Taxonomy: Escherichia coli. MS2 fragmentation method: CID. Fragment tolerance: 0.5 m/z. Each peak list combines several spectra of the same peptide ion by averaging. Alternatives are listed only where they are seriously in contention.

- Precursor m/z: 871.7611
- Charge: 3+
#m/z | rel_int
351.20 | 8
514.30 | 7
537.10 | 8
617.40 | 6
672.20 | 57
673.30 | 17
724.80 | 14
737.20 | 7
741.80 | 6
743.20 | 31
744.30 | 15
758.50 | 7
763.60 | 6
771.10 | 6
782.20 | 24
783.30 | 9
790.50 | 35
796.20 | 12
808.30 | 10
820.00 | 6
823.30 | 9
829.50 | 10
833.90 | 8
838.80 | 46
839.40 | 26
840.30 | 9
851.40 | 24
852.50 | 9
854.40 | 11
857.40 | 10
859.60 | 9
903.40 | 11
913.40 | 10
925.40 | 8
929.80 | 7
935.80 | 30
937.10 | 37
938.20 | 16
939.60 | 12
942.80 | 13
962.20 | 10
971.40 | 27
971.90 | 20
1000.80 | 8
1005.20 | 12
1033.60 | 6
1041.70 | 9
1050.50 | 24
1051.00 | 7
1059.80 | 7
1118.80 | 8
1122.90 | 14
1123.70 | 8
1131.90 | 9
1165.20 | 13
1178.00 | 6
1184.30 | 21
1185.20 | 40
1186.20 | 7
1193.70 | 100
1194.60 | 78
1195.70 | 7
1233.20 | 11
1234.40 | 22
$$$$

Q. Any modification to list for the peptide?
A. Yes, namely carbamidomethylation on C14 and carbamidomethylation on C15.

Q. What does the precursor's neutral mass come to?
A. From (m/z − 1.00728) × 3 we get 2612.261 Da.

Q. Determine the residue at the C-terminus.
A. K (lysine).

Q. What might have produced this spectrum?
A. {"NIPGLELTVLDSQC(cam)C(cam)GIAGTYGFK": "confident"}

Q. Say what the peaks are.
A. 351.20 (y3), 514.30 (y4), 537.10 (y10²⁺), 617.40 (y11²⁺), 672.20 (y6), 673.30 (y6 13C), 724.80 (y13²⁺), 737.20 (b7), 743.20 (y7), 744.30 (y7 13C), 771.10 (b14²⁺), 782.20 (y14²⁺), 838.80 (y15²⁺), 913.40 (y9), 929.80 (y17-H2O²⁺), 935.80 (b17²⁺), 971.40 (b18²⁺), 1033.60 (b10-NH3), 1050.50 (b10 or b20²⁺), 1059.80 (y19²⁺), 1122.90 (b21-H2O²⁺), 1131.90 (b21²⁺), 1193.70 (y22²⁺), 1234.40 (b23²⁺ or b12-H2O)